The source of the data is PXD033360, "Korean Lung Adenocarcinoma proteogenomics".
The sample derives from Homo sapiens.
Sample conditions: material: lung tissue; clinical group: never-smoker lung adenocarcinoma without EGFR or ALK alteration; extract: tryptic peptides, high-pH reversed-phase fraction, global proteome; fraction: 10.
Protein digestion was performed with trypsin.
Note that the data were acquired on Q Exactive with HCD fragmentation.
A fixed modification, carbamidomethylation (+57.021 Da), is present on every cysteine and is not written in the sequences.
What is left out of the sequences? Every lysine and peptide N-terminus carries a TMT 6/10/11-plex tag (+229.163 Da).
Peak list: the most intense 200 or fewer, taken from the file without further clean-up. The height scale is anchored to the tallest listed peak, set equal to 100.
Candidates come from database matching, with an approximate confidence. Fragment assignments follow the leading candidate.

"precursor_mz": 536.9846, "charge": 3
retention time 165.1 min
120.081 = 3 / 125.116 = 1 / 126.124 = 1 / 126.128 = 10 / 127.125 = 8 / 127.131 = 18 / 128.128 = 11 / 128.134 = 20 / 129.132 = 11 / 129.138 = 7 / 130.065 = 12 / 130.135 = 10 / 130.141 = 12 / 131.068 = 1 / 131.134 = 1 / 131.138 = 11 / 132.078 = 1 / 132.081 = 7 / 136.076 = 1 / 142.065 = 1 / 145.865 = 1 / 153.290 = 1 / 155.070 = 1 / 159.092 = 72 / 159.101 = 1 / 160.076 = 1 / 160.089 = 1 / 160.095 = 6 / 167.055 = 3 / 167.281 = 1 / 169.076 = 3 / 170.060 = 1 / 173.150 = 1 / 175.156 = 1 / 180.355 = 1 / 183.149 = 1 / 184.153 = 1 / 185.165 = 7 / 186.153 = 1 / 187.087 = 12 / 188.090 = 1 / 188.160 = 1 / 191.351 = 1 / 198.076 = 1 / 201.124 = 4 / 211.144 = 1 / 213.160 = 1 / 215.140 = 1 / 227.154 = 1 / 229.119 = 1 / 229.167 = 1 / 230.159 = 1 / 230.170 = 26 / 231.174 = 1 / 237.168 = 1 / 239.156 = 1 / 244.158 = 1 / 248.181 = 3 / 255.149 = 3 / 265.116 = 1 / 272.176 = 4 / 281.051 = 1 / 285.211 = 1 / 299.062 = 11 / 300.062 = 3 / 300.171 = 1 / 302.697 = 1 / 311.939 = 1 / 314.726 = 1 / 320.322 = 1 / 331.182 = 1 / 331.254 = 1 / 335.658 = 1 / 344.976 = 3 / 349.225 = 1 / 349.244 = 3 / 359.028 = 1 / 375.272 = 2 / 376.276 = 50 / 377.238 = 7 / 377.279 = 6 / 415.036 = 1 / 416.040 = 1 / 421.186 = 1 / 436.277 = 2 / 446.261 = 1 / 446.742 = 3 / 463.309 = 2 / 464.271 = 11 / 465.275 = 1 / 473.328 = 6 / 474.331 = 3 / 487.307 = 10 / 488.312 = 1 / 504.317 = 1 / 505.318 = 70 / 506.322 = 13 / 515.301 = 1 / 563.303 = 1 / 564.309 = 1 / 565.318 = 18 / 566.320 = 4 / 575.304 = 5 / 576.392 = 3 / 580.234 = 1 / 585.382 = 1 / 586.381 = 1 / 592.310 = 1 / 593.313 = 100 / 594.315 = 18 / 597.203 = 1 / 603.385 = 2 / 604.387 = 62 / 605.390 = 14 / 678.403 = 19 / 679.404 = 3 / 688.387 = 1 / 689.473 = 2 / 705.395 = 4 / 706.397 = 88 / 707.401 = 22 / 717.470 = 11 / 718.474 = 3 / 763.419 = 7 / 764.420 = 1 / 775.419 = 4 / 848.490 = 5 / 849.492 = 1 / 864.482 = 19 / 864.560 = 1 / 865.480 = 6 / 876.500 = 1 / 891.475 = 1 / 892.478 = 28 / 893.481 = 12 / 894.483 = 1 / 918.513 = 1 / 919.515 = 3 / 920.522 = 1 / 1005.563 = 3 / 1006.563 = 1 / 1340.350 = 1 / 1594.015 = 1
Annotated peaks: 120.081 imm. F, 126.124 reporter, 126.128 reporter, 127.125 reporter, 127.131 reporter, 128.128 reporter, 128.134 reporter, 129.132 reporter, 129.138 reporter, 130.135 reporter, 130.141 reporter, 131.134 reporter, 131.138 reporter, 159.092 imm. W, 185.165 int. IV-CO, 201.124 int. VE-CO, 213.160 int. IV, 229.119 int. VE, 230.170 cleaved tag, 231.174 cleaved tag+i, 244.158 y2-H2O^2, 272.176 int. LW-CO, 300.171 int. LW, 302.697 y3^2, 349.244 a1, 376.276 y1, 377.238 b1, 377.279 y1+i, 436.277 a2, 446.261 b2-H2O, 464.271 b2, 465.275 b2+i, 487.307 y2-H2O, 488.312 y2-H2O+i, 505.318 y2, 506.322 y2+i, 565.318 a3, 566.320 a3+i, 575.304 b3-H2O, 593.313 b3, 594.315 b3+i, 604.387 y3, 605.390 y3+i, 678.403 a4, 679.404 a4+i, 688.387 b4-H2O, 706.397 b4, 707.401 b4+i, 717.470 y4, 718.474 y4+i, 864.482 a5, 865.480 a5+i, 892.478 b5, 893.481 b5+i, 894.483 b5+2i, 1005.563 b6, 1006.563 b6+i
Possible sequences: {"FSELWIVEK": 0.99}
Mods: only the fixed ones
Elemental formula: C72[13C]8H123N13[15N]2O19
Calculated monoisotopic mass: 1607.9329 Da
Precursor error: -0.6 ppm
Intensity explained: 84%
Protein: Antiviral innate immune response receptor RIG-I (RIGI, O95786)
Protein positions: 182-190
Protein's organism: Homo sapiens
Residues whose order the peaks leave open: none